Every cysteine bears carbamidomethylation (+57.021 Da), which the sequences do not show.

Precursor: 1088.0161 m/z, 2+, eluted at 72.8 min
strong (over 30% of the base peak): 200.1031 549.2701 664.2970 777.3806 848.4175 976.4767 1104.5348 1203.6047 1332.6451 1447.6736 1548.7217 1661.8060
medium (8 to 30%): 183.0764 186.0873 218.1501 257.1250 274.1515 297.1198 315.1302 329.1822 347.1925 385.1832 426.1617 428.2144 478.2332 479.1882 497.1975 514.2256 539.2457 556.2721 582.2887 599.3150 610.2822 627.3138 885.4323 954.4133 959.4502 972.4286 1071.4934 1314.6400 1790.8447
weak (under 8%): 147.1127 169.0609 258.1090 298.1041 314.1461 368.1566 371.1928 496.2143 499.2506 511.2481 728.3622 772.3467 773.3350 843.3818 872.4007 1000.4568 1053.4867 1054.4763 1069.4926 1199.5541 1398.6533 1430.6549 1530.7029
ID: AQGQELTDEVQQAIDAMEAK
Confidence: 0.99
Other possibilities: none close
Modifications: none; Formula: C89H147N25O36S; Calculated mass: 2174.0161 Da; Bond coverage: 18 of 19; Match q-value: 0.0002; Precursor neutral mass: 2174.018 Da; Termini: one end was not made by the enzyme
Identified fragments: y1 (147.1127), b2-NH3 (183.0764), QG internal (186.0873), b2 (200.1031), y2 (218.1501), b3 (257.1250), QE internal (258.1090), GQE-H2O internal (297.1198), QGQ internal (314.1461), GQE internal (315.1302), y3-H2O (329.1822), y3 (347.1925), b4-NH3 (368.1566), QEL internal (371.1928), b4 (385.1832), GQEL internal (428.2144), y4 (478.2332), b5-H2O (496.2143), b5-NH3 (497.1975), b5 (514.2256), y5 (549.2701), a6 (599.3150), b6-NH3 (610.2822), b6 (627.3138), y6 (664.2970), b7 (728.3622), y7 (777.3806), b8 (843.3818), y8 (848.4175), b9-H2O (954.4133), y9-NH3 (959.4502), b9 (972.4286), y9 (976.4767), b10-H2O (1053.4867), b10-NH3 (1054.4763), b10 (1071.4934), y10 (1104.5348), b11 (1199.5541), y11 (1203.6047), y12-H2O (1314.6400), y12 (1332.6451), b13 (1398.6533), y13-NH3 (1430.6549), y13 (1447.6736), y14-H2O (1530.7029), y14 (1548.7217), y15 (1661.8060), y16 (1790.8447)

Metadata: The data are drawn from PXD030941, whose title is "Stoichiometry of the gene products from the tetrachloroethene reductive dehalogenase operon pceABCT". Enzyme: trypsin. Which instrument? Orbitrap Exploris 480.